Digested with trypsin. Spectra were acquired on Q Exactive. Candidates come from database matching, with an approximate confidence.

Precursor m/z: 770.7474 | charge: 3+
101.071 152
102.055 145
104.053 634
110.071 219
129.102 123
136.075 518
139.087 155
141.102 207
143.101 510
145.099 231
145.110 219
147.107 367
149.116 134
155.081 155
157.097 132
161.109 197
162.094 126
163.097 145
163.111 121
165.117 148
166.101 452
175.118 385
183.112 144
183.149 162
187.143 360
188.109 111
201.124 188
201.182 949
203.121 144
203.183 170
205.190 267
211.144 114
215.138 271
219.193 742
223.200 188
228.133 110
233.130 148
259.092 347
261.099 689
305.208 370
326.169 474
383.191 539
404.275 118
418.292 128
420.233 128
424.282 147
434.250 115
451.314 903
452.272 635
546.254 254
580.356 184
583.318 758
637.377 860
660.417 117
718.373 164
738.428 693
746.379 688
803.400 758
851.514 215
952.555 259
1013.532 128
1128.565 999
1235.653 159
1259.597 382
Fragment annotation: 451.314 -> y1, 580.356 -> y2, 637.377 -> y3, 738.428 -> y4, 851.514 -> y5, 952.555 -> y6, 583.318 -> b2, 746.379 -> b3, 803.400 -> b4, 1013.532 -> b6, 1128.565 -> b7, 1259.597 -> b8, 424.282 -> a1, 326.169 -> int PLD, 383.191 -> int GPLD, 102.055 -> imm(E), 104.053 -> imm(M), 136.075 -> imm(Y), 305.208 -> intact tag
Proposed peptide: (+304.21)-FMYGPLDMVTLTGEK(+304.21) 0.99
Formula: C91[13C]14H168N22[15N]2O29S2; Theoretical neutral mass: 2309.2261 Da; Precursor mass error: -2.5 ppm; Matched intensity: 47%; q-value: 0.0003; Precursor neutral mass: 2309.220 Da; Order not fixed by the main ion series: F1-M2, P5-L6